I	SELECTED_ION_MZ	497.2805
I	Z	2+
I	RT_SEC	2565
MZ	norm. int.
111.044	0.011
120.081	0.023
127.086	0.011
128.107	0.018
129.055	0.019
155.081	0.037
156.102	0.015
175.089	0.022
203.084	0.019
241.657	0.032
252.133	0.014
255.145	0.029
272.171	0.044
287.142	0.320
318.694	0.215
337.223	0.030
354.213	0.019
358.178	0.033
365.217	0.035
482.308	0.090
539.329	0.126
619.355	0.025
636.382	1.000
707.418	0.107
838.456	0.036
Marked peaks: y2 +PR at 272.171, y4 +PL at 482.308, y4^2+ at 241.657, y5 +G at 539.329, y6 +P at 636.382, y6^2+ at 318.694, y7 +A at 707.418, y7^2+ at 354.213, y8 +M at 838.456, b1 +[Acetyl]-L at 156.102, b2 +M at 287.142, b3 +A at 358.178, y2-NH3 at 255.145, y6-NH3 at 619.355, a1 at 128.107, internal PG-CO at 127.086, internal PG at 155.081, internal MA-CO at 175.089, internal MA at 203.084, internal PGP at 252.133, internal PGPL at 365.217
What it could be:
1) [Acetyl]-LMAPGPLPR	very high
Formula: C45H76N12O11S
Intensity explained: 96%
From protein: Tripartite motif-containing protein 16 (TRIM16, O95361)
Residues: 6-14
Taxon: Homo sapiens
Neutral mass: 992.546 Da
Order not fixed by the main ion series: P6-L7, P8-R9

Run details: Organism(s): Homo sapiens. Fragmentation: HCD.